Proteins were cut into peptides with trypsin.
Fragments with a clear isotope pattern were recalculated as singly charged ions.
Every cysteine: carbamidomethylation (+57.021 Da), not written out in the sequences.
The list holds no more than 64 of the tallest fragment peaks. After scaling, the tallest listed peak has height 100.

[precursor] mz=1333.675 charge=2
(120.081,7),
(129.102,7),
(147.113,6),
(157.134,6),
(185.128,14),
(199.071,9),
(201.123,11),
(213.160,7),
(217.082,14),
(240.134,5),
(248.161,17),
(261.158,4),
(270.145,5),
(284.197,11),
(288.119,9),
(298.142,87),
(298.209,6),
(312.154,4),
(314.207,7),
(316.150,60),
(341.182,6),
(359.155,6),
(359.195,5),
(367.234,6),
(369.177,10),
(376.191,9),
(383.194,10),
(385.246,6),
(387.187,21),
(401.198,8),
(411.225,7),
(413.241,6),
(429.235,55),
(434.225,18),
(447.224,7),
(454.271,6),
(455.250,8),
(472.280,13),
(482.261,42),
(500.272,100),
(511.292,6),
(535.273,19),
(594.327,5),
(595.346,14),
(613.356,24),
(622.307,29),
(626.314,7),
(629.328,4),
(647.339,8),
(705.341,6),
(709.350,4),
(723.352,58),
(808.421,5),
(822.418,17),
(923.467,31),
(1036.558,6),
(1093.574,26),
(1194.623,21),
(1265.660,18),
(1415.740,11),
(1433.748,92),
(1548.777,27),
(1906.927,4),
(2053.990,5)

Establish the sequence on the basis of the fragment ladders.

Precursor at m/z 1333.675 and 2+, hence neutral mass 2665.335 Da.

For the y series, read from the C-terminus and start from water plus a proton (19.018):
y1 147.113: +128.095 = K
y2 248.161: +101.048 = T
y? 434.225: +186.064 = a gap consistent with W, or A + D, or E + G
y? 535.273: +101.048 = T
y? 622.307: +87.034 = S
y? 723.352: +101.045 = T
y? 822.418: +99.066 = V
y? 923.467: +101.049 = T
y? 1036.558: +113.091 = L/I
y? 1093.574: +57.016 = G
y? 1194.623: +101.049 = T
y? 1265.660: +71.037 = A
y? 1433.748: +168.088 = a gap consistent with A + P
y? 1548.777: +115.029 = D
y? 1906.927: +358.150 = a stretch that the mass alone does not identify
y? 2053.990: +147.063 = F
Between the last y ion and the whole peptide (MH+): 612.35 = a stretch that the mass alone does not identify

In the b series, reading runs from the N-terminus and begins at a proton (1.007):
b2 217.082: +216.075 = a gap consistent with D + T, or E + S
b3 316.150: +99.068 = V
b4 429.235: +113.085 = L/I
b5 500.272: +71.037 = A
b6 613.356: +113.084 = L/I

Reading, N- to C-terminus: [216.075]VLALF[358.150]D[168.088]ATGLTVTST[186.064]TK (unresolved stretches are given as masses). L is written for L/I.

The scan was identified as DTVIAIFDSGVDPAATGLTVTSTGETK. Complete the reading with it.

DT weighs 216.075, for the gap of 216.075.
DSGV weighs 358.149, for the gap of 358.150.
PA weighs 168.090, for the gap of 168.088.
GE weighs 186.064, for the gap of 186.064.
Calculated mass 2665.333 Da; observed 2665.335 Da.

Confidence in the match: near certain
Labelled peaks:
b5 500.272
y15 1433.748
b3-H2O 298.142
b3 316.150
y7 723.352
b4 429.235
b5-H2O 482.261
y9 923.467
y6 622.307
y16 1548.777
y11 1093.574
b6 613.356
y12 1194.623
y5 535.273
y4 434.225
y13 1265.660
y8 822.418
y2 248.161
b2 217.082
b6-H2O 595.346
internal-IA 185.128
a5 472.280
y15-H2O 1415.740
internal-TV 201.123
internal-VIA 284.197
internal-GVDP 369.177
internal-VDPA 383.194
b2-H2O 199.071
internal-TGE 288.119
y1-H2O 129.102
imm. F 120.081
internal-VI 213.160
internal-TVI 314.207
b4-H2O 411.225
internal-AIFD 447.224
y1 147.113
y7-H2O 705.341
internal-DSGV 359.155
internal-IA-CO 157.134
internal-TVIA 385.246
y10 1036.558
internal-PAAT 341.182
y21 2053.990
y3-H2O 359.195
internal-PAA 240.134
y20 1906.927
internal-IF 261.158
internal-VDP 312.154